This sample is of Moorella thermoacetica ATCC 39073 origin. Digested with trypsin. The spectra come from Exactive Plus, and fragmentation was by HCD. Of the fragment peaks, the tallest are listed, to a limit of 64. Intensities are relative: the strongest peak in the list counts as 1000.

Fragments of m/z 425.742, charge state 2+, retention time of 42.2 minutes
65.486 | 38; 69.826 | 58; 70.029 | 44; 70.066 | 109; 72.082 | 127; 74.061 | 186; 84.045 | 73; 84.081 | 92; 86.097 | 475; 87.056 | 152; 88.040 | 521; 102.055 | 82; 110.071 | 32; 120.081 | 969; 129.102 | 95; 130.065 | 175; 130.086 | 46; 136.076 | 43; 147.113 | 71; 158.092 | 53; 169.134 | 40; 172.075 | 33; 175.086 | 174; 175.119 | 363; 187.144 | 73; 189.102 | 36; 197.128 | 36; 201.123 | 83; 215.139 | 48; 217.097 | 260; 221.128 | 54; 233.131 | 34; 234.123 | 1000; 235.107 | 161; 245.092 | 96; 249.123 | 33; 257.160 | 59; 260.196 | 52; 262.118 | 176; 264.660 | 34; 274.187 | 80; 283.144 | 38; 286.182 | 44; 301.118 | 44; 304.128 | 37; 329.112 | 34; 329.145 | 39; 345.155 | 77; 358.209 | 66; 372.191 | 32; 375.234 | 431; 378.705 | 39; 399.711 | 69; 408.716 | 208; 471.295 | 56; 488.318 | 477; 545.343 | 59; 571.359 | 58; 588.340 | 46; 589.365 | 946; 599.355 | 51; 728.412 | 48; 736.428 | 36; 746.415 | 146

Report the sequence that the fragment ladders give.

Neutral mass 849.469 Da (precursor m/z 425.742, 2+).

y series | from C-terminus | start H2O + H+ (19.018):
y1 175.119: +156.101 = R
y2 274.187: +99.068 = V
y3 375.234: +101.047 = T
y4 488.318: +113.084 = L/I
y5 589.365: +101.047 = T
y6 736.428: +147.063 = F
What remains between the final y ion and the whole peptide (MH+)? 114.05 = N

Matched peptide: NFTITVR. Calculated mass: 849.471 Da. These steps cannot tell L from I.

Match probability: 99%
Matched peaks: 72.082 = Imm-V, 74.061 = Imm-T, 86.097 = Imm-L/I, 87.056 = a1, 120.081 = Imm-F, 158.092 = y1-NH3, 175.119 = y1, 187.144 = internal-TI-CO, 197.128 = internal-TI-H2O, 201.123 = internal-TV, 215.139 = internal-TI, 221.128 = internal-FT-CO, 234.123 = a2, 245.092 = b2-NH3, 249.123 = internal-FT, 257.160 = y2-NH3, 262.118 = b2, 274.187 = y2, 286.182 = y5-H2O++, 345.155 = b3-H2O, 358.209 = y3-NH3, 375.234 = y3, 471.295 = y4-NH3, 488.318 = y4, 571.359 = y5-H2O, 589.365 = y5, 736.428 = y6